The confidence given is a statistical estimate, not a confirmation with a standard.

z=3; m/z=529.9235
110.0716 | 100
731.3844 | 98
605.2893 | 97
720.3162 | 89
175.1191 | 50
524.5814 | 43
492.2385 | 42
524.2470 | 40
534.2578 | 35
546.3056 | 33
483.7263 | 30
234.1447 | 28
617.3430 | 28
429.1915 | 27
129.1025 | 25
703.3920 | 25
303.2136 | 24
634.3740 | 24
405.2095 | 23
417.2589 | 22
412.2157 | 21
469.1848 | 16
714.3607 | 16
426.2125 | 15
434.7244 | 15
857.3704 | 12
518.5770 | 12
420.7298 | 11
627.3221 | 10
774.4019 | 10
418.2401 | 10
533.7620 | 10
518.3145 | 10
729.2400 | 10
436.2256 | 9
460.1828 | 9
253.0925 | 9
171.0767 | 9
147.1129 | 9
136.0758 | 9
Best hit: RIFEANHDAETER (confidence 99%)
Modifications: none
Elemental formula: C66H102N22O24
Theoretical neutral mass: 1586.7437 Da
Precursor error: +3.1 ppm
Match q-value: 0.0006
Source protein: Hemolectin (Hml, Q9U5D0)
Organism: Drosophila melanogaster
Measured neutral mass: 1586.749 Da
Cleavage: one end was not made by the enzyme
Order taken from the database: R1-F3, T11-E12
Ion assignments:
Imm-H 110.0716
y1 175.1191
int HD 253.0925
y3 405.2095
b3 417.2589
b7-NH3²⁺ 426.2125
y7²⁺ 429.1915
b7²⁺ 434.7244
b8-NH3²⁺ 483.7263
b8²⁺ 492.2385
p-NH3³⁺ 524.2470
p-NH3³⁺+i 524.5814
y4 534.2578
b4 546.3056
y5 605.2893
b5 617.3430
a6 703.3920
b6-NH3 714.3607
y6 720.3162
b6 731.3844
y7 857.3704

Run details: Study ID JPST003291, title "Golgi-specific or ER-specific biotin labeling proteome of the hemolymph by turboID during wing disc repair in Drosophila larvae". This one is from Drosophila melanogaster. Experimental condition: material: larval hemolymph; genotype: fat body Mgat2-V5-TurboID (Golgi-targeted); treatment: wing disc ablation. Peptides were produced with trypsin as the protease. Fragmentation: HCD; instrument: Q Exactive.